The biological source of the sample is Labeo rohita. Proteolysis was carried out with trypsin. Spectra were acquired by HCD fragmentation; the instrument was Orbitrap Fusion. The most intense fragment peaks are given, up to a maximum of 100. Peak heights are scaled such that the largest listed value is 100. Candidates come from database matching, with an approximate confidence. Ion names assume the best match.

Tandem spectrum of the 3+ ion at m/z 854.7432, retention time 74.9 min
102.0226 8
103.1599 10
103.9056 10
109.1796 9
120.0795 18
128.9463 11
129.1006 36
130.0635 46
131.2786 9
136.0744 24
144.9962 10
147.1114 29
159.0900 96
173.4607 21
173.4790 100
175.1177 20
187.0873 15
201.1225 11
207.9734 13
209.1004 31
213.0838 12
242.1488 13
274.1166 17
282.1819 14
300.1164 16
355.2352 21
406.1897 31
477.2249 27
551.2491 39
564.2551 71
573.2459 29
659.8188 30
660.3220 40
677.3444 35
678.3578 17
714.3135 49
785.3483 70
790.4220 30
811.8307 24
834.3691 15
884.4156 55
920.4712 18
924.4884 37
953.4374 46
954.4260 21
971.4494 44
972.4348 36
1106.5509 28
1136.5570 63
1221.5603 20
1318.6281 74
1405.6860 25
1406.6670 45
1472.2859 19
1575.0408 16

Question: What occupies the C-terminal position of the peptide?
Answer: Lysine, symbol K.

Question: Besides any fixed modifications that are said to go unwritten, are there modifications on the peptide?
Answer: Modifications to report: none.

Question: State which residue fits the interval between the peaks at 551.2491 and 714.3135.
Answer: The spacing of 163.0644 matches tyrosine (Y), whose residue mass is 163.0633.

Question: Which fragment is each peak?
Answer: 147.11 (y1 +K) | 406.19 (y4 +SGD) | 477.22 (y5 +A) | 564.26 (y6 +S) | 677.34 (y7 +I) | 790.42 (y8 +L) | 1106.55 (y11 +STQ) | 1318.63 (y13 +PD) | 659.82 (y13^2) | 209.10 (b2 +AH) | 551.25 (b6) | 714.31 (b7 +Y) | 785.35 (b8 +A) | 884.42 (b9 +V) | 971.45 (b10 +S) | 129.10 (y1-H2O) | 274.12 (y6-NH3^2) | 660.32 (y7-NH3) | 953.44 (b10-H2O) | 201.12 (int. IS) | 213.08 (int. PD) | 242.15 (int. QL) | 300.12 (int. SPD) | 136.07 (imm(Y)) | 159.09 (imm(W))

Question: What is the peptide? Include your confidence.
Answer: AHDGGIYAVSWSPDSTQLISASGDK (prob. 99%)

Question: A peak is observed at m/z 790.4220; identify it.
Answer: Assignment for m/z 790.4220: y8, i.e. the last 8 residues (LISASGDK), charge 1+.

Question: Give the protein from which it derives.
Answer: WD repeat-containing 1 (ROHU_006831, A0A498MMT5), residues 232 to 256.